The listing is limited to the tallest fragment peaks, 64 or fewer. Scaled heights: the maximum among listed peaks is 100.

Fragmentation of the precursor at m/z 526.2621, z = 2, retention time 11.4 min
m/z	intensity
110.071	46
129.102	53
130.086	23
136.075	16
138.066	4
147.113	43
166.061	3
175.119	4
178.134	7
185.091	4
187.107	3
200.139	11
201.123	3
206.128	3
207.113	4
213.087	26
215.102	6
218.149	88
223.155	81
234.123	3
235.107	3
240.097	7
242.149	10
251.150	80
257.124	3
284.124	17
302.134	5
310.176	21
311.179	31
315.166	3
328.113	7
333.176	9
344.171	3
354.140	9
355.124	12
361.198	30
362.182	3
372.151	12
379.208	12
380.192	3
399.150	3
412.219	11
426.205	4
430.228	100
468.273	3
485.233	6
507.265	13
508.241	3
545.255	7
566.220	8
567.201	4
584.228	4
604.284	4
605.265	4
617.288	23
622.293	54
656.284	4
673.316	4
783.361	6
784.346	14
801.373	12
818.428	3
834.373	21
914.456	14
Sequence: HLQQDPDAK, confident, 99%
Elemental formula: C44H70N14O16; Bonds covered: 8 of 8
Peak identities:
430.228 → y4
218.149 → y2
223.155 → a2
251.150 → b2
622.293 → b5
129.102 → y1-H2O
110.071 → immonium H
147.113 → y1
361.198 → b3-H2O
213.087 → int DP
130.086 → y1-NH3
834.373 → b7
284.124 → int PDA
784.346 → y7-NH3
914.456 → y8
507.265 → b4
372.151 → int QQD
379.208 → b3
801.373 → y7
200.139 → y2-H2O
412.219 → y4-H2O
242.149 → int LQ
333.176 → y3
545.255 → y5
328.113 → int DPD
783.361 → y7-H2O
485.233 → int LQQD
656.284 → y6-NH3
673.316 → y6
605.265 → b5-NH3
185.091 → int DP-CO
604.284 → b5-H2O
257.124 → int QQ
201.123 → y2-NH3
399.150 → int DPDA
315.166 → y3-H2O
362.182 → b3-NH3

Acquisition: The sample under study is from Homo sapiens. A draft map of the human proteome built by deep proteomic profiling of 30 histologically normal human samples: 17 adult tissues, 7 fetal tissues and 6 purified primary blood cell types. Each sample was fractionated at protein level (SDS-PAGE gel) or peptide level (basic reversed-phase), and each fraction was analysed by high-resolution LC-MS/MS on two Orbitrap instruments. Experimental condition: clinical group: histologically normal; time: adult; material: CD8+ T cells; extract: basic reversed-phase peptide fractionation; method: basic reversed-phase fractionation, LTQ Orbitrap Elite; fraction: 12. MS/MS fragmentation: HCD.